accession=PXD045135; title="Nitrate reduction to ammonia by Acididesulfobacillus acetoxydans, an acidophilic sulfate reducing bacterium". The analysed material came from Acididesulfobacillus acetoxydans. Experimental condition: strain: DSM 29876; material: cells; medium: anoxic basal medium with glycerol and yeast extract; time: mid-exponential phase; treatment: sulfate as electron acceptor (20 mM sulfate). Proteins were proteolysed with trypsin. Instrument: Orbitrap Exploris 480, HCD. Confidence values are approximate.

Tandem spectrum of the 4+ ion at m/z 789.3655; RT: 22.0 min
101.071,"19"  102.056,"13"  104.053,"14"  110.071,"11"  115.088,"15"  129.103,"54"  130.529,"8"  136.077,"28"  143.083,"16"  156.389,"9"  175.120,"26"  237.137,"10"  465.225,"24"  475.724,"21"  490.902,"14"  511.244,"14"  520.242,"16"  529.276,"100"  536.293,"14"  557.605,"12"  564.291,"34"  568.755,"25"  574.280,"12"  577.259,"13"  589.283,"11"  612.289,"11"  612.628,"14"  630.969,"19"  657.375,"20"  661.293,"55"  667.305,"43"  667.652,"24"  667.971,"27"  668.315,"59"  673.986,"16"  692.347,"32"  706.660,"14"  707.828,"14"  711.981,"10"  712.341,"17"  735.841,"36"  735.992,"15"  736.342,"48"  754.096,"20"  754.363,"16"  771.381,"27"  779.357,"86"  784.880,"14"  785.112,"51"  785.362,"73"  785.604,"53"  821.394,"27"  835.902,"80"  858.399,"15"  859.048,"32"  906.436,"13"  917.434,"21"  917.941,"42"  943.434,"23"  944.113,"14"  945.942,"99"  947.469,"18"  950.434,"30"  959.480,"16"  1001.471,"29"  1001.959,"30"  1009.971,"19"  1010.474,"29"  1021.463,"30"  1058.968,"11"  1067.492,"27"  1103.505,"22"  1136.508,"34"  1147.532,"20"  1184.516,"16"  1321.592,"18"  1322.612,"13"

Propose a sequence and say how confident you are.
AAGQHVQEEADQGYISHWGMNGMKPQER, 0.99

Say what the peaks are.
- y1, 175.120
- y4, 529.276
- y5, 657.375
- y8, 959.480
- y10, 1147.532
- y10 2+, 574.280
- y11 2+, 667.305
- y12 2+, 735.841
- y12 3+, 490.902
- y13 2+, 779.357
- y14 2+, 835.902
- y14 3+, 557.605
- y15 2+, 917.434
- y16 2+, 945.942
- y16 3+, 630.969
- y17 2+, 1009.971
- y18 2+, 1067.492
- y18 3+, 711.981
- b2, 143.083
- b5, 465.225
- b6, 564.291
- b7, 692.347
- b8, 821.394
- b9, 950.434
- b9 2+, 475.724
- b10, 1021.463
- b10 2+, 511.244
- b11, 1136.508
- b11 2+, 568.755
- b13, 1321.592
- b13 2+, 661.293
- y6-NH3, 771.381
- y17-NH3 2+, 1001.471
- y18-NH3 2+, 1058.968
- a2, 115.088
- a6, 536.293
- parent-NH3 4+, 785.112
- internal-HV, 237.137
- Q immonium, 101.071
- E immonium, 102.056
- M immonium, 104.053
- H immonium, 110.071
- Y immonium, 136.077
- y12 2+ isotope, 736.342
- parent-NH3 4+ isotope, 785.362
- y15 2+ isotope, 917.941
- y17 2+ isotope, 1010.474

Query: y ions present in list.
y1, y4, y5, y8, y10, y11, y12, y13, y14, y15, y16, y17 and y18.

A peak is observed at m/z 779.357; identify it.
m/z 779.357: y13 2+, the last 13 residues (SHWGMNGMKPQER), charge 2+.